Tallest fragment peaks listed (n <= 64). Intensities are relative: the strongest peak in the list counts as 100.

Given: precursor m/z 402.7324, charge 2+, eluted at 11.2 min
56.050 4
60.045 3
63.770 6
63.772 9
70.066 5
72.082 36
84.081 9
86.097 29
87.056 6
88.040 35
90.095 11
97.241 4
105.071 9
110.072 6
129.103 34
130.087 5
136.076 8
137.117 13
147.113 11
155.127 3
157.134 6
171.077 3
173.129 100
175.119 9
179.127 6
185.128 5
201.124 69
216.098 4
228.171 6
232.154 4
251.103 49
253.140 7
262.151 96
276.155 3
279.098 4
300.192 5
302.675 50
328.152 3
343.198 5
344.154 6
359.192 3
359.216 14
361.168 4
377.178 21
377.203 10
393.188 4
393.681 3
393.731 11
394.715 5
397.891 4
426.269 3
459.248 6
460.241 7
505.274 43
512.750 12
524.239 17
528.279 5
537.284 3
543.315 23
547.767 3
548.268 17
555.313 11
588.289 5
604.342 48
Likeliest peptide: SLVKDSR
Conf.: near certain
Other candidates: none
Molecular formula: C33H61N11O12
Theoretical neutral mass: 803.4501 Da
Mass error: +0.2 ppm
Matched intensity: 64%
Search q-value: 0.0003
Measured neutral mass: 803.450 Da
Peak annotations: 60.045 (a1) | 72.082 (immonium V) | 84.081 (immonium K-NH3) | 86.097 (immonium L/I) | 88.040 (immonium D) | 173.129 (a2) | 175.119 (y1) | 201.124 (b2) | 228.171 (int(VK)) | 253.140 (y4(2+)) | 262.151 (y2) | 300.192 (b3) | 302.675 (y5(2+)) | 343.198 (int(VKD)) | 359.216 (y6(2+)) | 377.178 (y3) | 393.731 (parent-H2O(2+)) | 505.274 (y4) | 543.315 (b5) | 604.342 (y5)

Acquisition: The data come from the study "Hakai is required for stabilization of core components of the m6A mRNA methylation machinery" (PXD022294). The biological material was derived from Drosophila melanogaster. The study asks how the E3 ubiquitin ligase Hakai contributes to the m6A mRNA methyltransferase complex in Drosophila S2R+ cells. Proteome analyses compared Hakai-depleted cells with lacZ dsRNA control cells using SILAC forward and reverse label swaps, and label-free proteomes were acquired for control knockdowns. The sample: strain: S2R+; material: cells; silac mix: Hakai knockdown (heavy) vs lacZ control knockdown (light), forward. Proteins were proteolysed with trypsin. The spectra come from Q Exactive Plus, and fragmentation was by HCD.